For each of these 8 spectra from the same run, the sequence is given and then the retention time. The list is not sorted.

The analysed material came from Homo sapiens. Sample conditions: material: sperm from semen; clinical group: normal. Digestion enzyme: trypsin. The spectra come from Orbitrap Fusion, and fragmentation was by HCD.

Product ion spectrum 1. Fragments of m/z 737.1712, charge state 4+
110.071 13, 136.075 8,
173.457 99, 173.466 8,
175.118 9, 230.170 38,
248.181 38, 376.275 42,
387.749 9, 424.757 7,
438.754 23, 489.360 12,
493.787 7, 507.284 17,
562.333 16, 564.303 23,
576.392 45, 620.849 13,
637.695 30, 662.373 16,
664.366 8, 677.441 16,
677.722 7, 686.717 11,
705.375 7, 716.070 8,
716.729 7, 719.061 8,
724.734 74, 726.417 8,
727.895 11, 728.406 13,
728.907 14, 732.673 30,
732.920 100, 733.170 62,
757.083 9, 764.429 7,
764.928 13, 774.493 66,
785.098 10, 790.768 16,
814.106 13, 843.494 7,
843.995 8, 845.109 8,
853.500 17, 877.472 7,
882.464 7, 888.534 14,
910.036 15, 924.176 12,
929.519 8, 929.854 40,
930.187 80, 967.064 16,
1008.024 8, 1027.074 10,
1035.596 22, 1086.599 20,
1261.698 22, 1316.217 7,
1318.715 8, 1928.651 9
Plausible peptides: {"(tmt)-K(tmt)C(cam)EHNLSK(tmt)PEFNPTSIK(tmt)": "99%"}
Fragment matches:
ion	m/z
parent-17^4+	732.920
b12^3+	724.734
y5	774.493
parent-17^4+ iso1	733.170
y3	576.392
y1	376.275
whole tag	230.170
b10^3+	637.695
parent-18^4+	732.673
b3^2+	438.754
b5^2+	564.303
y9	1261.698
y7	1035.596
b12^2+	1086.599
b4^2+	507.284
y11^2+	853.500
b8^3+	562.333
y13^2+	967.064
b14^3+	790.768
y4	677.441
y12^2+	910.036
y6	888.534
immonium H	110.071
b6^2+	620.849
y2	489.360
b11^3+	686.717
y14-17^2+	1027.074
y5^2+	387.749
b13^3+	757.083
b7^2+	664.366
Eluted at 20.1 min

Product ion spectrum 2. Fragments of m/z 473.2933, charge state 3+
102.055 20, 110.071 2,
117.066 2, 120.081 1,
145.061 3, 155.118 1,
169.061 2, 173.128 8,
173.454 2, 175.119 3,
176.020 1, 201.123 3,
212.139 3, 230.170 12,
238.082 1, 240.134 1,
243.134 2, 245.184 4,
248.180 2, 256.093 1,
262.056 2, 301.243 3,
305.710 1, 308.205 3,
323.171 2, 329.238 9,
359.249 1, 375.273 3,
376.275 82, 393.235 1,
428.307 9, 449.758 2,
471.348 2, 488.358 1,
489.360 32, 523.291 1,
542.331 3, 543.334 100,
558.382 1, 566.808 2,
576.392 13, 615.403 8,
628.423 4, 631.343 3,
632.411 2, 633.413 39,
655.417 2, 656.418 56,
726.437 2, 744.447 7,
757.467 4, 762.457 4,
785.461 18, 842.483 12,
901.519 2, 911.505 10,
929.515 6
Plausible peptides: {"(tmt)-VVDLEGSLK(tmt)": "99%"}
Fragment matches:
ion	m/z
b3	543.334
y1	376.275
b4	656.418
y4	633.413
y2	489.360
immonium E	102.055
b5	785.461
y3	576.392
b6	842.483
whole tag	230.170
b7-18	911.505
b2	428.307
b1	329.238
y4-18	615.403
internal-SL-28	173.128
y5-18	744.447
b7	929.515
a5	757.467
y5	762.457
a4	628.423
y2^2+	245.184
a1	301.243
y4-18^2+	308.205
internal-SL	201.123
internal-GS	145.061
a7	901.519
internal-GS-28	117.066
internal-LE	243.134
y2-18	471.348
y3-18	558.382
y1-17	359.249
Eluted at 26.5 min

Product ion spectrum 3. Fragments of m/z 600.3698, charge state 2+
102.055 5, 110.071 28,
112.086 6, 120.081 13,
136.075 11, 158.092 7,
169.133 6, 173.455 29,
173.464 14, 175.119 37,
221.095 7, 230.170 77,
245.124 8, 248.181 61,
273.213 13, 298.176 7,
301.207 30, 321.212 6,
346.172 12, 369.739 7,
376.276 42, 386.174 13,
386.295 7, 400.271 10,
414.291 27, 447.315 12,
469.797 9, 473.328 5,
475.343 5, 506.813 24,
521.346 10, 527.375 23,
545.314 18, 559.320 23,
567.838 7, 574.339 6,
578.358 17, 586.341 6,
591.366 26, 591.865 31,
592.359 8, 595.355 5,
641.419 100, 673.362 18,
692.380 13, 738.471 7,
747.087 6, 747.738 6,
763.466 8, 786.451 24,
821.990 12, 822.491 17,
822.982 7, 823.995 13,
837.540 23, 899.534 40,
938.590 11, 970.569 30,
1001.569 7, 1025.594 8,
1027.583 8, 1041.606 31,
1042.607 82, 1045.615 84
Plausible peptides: {"(tmt)-ALLNPVTSR": "99%"}
Fragment matches:
ion	m/z
b4	641.419
whole tag	230.170
y8	899.534
y1	175.119
parent-18^2+ iso1	591.865
b1	301.207
b2	414.291
parent-18^2+	591.366
y7	786.451
b6	837.540
y5	559.320
b3	527.375
y6	673.362
a1	273.213
y3-17	346.172
b7	938.590
y2-17	245.124
y1-17	158.092
internal-PVT	298.176
b5	738.471
a2	386.295
immonium R-17	112.086
Eluted at 21.5 min

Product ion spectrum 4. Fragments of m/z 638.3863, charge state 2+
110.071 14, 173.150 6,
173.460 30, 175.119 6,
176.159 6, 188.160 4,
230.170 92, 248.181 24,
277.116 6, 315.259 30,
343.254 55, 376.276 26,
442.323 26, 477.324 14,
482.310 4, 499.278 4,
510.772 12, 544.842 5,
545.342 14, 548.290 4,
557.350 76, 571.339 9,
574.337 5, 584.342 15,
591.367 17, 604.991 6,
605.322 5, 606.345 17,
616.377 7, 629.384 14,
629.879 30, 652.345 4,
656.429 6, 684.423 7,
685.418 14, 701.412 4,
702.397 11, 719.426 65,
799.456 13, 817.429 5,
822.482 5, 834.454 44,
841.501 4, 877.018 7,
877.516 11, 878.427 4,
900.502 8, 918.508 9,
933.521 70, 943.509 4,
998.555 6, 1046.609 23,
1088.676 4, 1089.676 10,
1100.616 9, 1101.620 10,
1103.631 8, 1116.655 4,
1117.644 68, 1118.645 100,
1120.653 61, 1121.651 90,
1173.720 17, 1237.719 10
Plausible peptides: {"(tmt)-IVDQNTK(tmt)": "99%"}
Fragment matches:
ion	m/z
whole tag	230.170
b3	557.350
y6	933.521
y4	719.426
b1	343.254
y5	834.454
a1	315.259
parent-17^2+	629.879
b2	442.323
y1	376.276
y3	591.367
y2	477.324
parent-18^2+	629.384
b5	799.456
y4-17	702.397
b6	900.502
y5-17	817.429
y3-17	574.337
y4-18	701.412
Eluted at 16.2 min

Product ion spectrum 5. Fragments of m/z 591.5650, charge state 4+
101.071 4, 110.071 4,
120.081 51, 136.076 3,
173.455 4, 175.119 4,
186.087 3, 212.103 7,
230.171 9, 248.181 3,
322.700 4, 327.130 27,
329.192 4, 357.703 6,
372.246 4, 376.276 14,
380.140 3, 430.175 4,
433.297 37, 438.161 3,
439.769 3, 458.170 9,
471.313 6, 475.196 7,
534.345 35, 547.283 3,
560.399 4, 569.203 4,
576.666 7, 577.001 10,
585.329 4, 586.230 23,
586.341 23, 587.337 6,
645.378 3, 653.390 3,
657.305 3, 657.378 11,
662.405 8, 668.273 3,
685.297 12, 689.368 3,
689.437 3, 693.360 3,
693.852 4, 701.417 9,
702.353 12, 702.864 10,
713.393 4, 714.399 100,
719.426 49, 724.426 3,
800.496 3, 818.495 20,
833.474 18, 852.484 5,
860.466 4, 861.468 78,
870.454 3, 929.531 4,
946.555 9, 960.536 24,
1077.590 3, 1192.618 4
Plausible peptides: {"(tmt)-AAVDAGFVPNDMQVGQTGK(tmt)": "99%"}
Fragment matches:
ion	m/z
b6	714.399
b7	861.468
immonium F	120.081
y5	719.426
y2	433.297
y3	534.345
internal-PND	327.130
b8	960.536
b4	586.341
internal-PNDMQ	586.230
y6	818.495
a7	833.474
y1	376.276
internal-PNDMQV	685.297
b5	657.378
internal-PNDM	458.170
y5-18	701.417
y7	946.555
whole tag	230.171
y4	662.405
internal-PN	212.103
b3	471.313
b2	372.246
immonium Q	101.071
y11-17^2+	693.852
y7-17	929.531
y4-18^2+	322.700
y9	1192.618
y4-17	645.378
internal-GQ	186.087
y8	1077.590
y11-18^2+	693.360
Eluted at 25.9 min

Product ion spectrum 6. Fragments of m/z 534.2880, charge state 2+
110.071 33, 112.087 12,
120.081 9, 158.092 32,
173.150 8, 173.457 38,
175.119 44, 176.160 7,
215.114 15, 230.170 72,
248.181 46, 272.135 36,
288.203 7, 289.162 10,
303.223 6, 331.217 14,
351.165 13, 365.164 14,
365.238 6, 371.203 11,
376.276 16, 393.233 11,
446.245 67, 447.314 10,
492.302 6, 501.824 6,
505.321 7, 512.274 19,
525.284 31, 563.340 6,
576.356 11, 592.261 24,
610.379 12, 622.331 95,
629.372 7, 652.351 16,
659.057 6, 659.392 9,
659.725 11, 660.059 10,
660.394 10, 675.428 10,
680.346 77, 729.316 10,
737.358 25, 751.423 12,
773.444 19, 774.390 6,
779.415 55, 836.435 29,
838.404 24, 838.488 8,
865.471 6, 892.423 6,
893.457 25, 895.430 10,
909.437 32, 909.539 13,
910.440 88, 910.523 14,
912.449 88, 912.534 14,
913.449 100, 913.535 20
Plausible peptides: {"(tmt)-TDSFVGGR": "98%"}
Fragment matches:
ion	m/z
y6	622.331
b4	680.346
whole tag	230.170
b2	446.245
b5	779.415
y1	175.119
y3-17	272.135
y1-17	158.092
parent-18^2+	525.284
b6	836.435
b7	893.457
y7	737.358
a4	652.351
y2-17	215.114
b1	331.217
immonium R-17	112.087
a5	751.423
y4-17	371.203
y3	289.162
immonium F	120.081
a1	303.223
Eluted at 16.2 min

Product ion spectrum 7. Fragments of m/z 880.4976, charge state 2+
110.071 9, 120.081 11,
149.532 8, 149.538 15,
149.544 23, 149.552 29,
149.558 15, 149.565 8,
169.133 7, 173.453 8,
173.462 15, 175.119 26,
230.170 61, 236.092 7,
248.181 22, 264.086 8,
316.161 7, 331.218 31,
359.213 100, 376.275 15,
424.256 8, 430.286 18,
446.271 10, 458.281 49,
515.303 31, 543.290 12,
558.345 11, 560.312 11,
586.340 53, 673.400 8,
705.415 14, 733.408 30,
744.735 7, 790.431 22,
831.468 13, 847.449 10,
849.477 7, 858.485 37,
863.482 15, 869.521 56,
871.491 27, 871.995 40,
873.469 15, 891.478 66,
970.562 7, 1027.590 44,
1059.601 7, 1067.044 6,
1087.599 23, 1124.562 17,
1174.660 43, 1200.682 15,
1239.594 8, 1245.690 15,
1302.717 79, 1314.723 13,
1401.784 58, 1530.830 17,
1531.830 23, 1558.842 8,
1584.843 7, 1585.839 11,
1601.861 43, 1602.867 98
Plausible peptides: {"(tmt)-EVGAFGTPVINLGTR": "99%"}
Fragment matches:
ion	m/z
b1	359.213
y13	1302.717
b7	891.478
whole tag	230.170
y14	1401.784
y8	869.521
b4	586.340
b2	458.281
y10	1027.590
y11	1174.660
parent-18^2+ iso1	871.995
b3	515.303
a1	331.218
b5	733.408
parent-18^2+	871.491
y1	175.119
b9	1087.599
b6	790.431
a2	430.286
a7	863.482
b7-18	873.469
y12	1245.690
b10	1200.682
a5	705.415
b11	1314.723
y5-17	543.290
y5	560.312
a4	558.345
immonium F	120.081
y4	446.271
y6	673.400
internal-PVIN	424.256
y3-17	316.161
y9	970.562
a9	1059.601
Eluted at 29.1 min

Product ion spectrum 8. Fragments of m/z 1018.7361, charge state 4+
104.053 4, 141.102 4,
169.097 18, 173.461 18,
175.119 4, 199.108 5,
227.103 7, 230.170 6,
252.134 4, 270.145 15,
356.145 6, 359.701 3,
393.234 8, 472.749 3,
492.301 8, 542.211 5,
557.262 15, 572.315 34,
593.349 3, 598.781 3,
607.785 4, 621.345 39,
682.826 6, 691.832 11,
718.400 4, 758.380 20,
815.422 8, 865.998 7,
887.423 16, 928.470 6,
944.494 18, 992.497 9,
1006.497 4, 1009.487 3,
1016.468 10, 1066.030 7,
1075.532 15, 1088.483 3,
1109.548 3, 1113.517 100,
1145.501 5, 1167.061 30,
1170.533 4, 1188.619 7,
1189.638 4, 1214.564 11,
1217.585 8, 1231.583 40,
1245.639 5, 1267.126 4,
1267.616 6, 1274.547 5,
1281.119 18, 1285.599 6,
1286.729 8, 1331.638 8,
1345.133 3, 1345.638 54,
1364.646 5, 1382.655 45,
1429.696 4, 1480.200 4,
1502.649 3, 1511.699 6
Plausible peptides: {"(tmt)-YVEPPEMIGPMRPEQFSDEVEPATPEEGEPATQR": "99%"}
Fragment matches:
ion	m/z
y10	1113.517
b21^2+	1345.638
y13	1382.655
b19^2+	1231.583
b3	621.345
y5	572.315
b18^2+	1167.061
y7	758.380
b6	944.494
b20^2+	1281.119
internal-PA	169.097
y8	887.423
b7	1075.532
internal-PAT	270.145
y10^2+	557.262
y11	1214.564
y13^2+	691.832
y9	1016.468
b15^2+	992.497
b2	492.301
b12^2+	815.422
b1	393.234
b8	1188.619
internal-EP	227.103
b16^2+	1066.030
whole tag	230.170
y12	1285.599
b14^2+	928.470
internal-PEE	356.145
y14	1511.699
y13-18^2+	682.826
internal-PEEGE	542.211
internal-TP	199.108
b9	1245.639
y13-18	1364.646
b4	718.400
y11^2+	607.785
internal-PAT-18	252.134
internal-PA-28	141.102
b24^2+	1480.200
immonium M	104.053
y1	175.119
b17^2+	1109.548
a3	593.349
y11-18^2+	598.781
Eluted at 28.4 min